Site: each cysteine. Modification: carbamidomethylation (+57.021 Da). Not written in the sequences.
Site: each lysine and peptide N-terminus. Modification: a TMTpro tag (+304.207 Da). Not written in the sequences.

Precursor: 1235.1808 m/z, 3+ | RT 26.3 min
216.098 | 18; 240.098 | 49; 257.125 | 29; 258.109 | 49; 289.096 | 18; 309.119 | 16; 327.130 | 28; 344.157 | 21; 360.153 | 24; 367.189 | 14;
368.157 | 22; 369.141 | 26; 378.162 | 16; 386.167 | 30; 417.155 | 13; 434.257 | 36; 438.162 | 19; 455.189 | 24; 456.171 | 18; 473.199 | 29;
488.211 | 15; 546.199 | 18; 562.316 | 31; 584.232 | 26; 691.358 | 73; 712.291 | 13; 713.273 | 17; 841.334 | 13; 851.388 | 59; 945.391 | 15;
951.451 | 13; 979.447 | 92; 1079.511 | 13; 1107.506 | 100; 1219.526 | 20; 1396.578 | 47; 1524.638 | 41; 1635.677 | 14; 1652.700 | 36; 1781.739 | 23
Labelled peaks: 378.162 (y4), 434.257 (b1), 562.316 (b2), 691.358 (b3), 851.388 (b4), 979.447 (b5), 1107.506 (b6), 1396.578 (b8), 1524.638 (b9), 1652.700 (b10), 1781.739 (b11), 360.153 (y4-H2O), 488.211 (y5-H2O), 1219.526 (b7-NH3), 1635.677 (b10-NH3), 951.451 (a5), 1079.511 (a6), 216.098 (SQ internal), 240.098 (QE-H2O internal), 257.125 (QQ internal), 258.109 (QE internal), 289.096 (CQ internal), 344.157 (SQQ internal), 368.157 (QQE-H2O internal), 386.167 (QQE internal), 417.155 (CQQ internal), 473.199 (QQES internal), 546.199 (QECQ internal)
Peptide call: EQECQQECQQESQQESQQESQQEQQGSS
Posterior probability: 0.90
Calculated monoisotopic mass: 3702.5203 Da; Precursor error: +0.1 ppm; Bonds covered: 11 of 27; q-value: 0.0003; Protein's organism: Rattus norvegicus

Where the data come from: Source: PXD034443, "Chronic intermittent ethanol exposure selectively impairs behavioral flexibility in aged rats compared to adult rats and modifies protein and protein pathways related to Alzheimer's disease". Derived from Rattus norvegicus. Proteolysis was carried out with trypsin. Instrument | Q Exactive HF.